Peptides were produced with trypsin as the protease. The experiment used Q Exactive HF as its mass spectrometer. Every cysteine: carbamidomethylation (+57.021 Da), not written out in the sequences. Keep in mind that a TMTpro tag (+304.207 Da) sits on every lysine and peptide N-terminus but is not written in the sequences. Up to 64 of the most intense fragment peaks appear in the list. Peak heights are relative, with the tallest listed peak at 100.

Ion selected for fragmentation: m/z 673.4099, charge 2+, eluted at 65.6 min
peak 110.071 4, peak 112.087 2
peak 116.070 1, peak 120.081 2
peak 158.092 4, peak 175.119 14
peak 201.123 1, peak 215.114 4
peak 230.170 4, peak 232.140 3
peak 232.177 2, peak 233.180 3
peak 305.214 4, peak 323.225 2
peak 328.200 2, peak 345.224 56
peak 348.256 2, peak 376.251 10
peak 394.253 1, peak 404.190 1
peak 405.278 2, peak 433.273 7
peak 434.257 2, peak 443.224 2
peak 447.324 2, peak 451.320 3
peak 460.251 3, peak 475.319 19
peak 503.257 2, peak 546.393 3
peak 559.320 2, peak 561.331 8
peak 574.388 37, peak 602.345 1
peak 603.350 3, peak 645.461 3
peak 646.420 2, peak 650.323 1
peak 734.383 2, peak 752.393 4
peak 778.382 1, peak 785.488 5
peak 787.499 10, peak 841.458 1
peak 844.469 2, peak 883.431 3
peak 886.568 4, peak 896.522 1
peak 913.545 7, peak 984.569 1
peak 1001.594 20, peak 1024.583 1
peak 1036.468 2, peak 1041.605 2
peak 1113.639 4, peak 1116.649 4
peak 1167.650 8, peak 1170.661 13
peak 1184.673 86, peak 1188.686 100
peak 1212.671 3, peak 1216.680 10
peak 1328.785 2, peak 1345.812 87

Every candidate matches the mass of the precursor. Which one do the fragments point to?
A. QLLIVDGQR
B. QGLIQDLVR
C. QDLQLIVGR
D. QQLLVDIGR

D (QQLLVDIGR).

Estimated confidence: very high
Fragment ions: 175.119 (y1 +R) | 232.140 (y2 +G) | 345.224 (y3 +I) | 460.251 (y4 +D) | 559.320 (y5 +V) | 785.488 (y7 +LL) | 913.545 (y8 +Q) | 433.273 (b1 +Q) | 561.331 (b2 +Q) | 787.499 (b4 +LL) | 886.568 (b5 +V) | 1001.594 (b6 +D) | 158.092 (y1-NH3) | 215.114 (y2-NH3) | 328.200 (y3-NH3) | 443.224 (y4-NH3) | 896.522 (y8-NH3) | 984.569 (b6-NH3) | 405.278 (a1) | 646.420 (a3) | 1345.812 (precursor) | 112.087 (R-NH3 immonium) | 305.214 (tag ion)